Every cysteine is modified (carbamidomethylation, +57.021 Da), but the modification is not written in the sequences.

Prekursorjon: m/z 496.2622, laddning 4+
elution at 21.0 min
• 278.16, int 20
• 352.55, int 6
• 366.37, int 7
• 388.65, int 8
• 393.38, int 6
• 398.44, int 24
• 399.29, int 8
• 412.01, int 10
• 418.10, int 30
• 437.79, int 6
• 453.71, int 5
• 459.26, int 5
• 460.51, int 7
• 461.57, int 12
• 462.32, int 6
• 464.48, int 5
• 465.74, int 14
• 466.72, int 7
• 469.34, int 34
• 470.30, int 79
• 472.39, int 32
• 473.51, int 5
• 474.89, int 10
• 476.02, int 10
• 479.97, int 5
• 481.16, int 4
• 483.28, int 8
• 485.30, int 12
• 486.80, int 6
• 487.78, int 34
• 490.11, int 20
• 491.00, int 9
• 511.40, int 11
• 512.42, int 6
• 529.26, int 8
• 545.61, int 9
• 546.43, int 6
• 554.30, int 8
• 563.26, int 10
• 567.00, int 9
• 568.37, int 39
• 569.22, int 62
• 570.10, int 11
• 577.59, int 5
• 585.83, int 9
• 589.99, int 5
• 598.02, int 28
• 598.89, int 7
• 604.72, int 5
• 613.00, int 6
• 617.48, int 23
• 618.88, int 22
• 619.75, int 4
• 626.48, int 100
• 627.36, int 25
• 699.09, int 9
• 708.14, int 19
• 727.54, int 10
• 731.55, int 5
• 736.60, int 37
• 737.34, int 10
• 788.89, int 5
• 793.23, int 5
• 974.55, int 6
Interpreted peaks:
278.16  y2
490.11  y9 2+
554.30  y10 2+
598.02  y11 2+
626.48  y12 2+
708.14  y13 2+
472.39  y13 3+
736.60  y14 2+
529.26  y15 3+
585.83  y17 3+
618.88  y18 3+
398.44  b4
511.40  b5
568.37  b6
731.55  b7
366.37  b7 2+
469.34  b14 3+
569.22  b17 3+
617.48  y12-H2O 2+
727.54  y14-H2O 2+
399.29  b4 isotope
Match: KVAVIGYGSQGHAHALN(deam)MK
Estimated probability: 0.95
Elemental formula: C87H140N26O25S; Backbone bonds with an ion: 11 of 18; Taxon: Eubacterium limosum

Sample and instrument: Sample organism: Eubacterium limosum. The sample: strain: ATCC 8486; material: cells; medium: defined medium with 50 mM proline betaine; treatment: growth substrate proline betaine. Cleaved with trypsin. The instrument used was Orbitrap Fusion. Expect fragment mass errors of up to 0.5 m/z.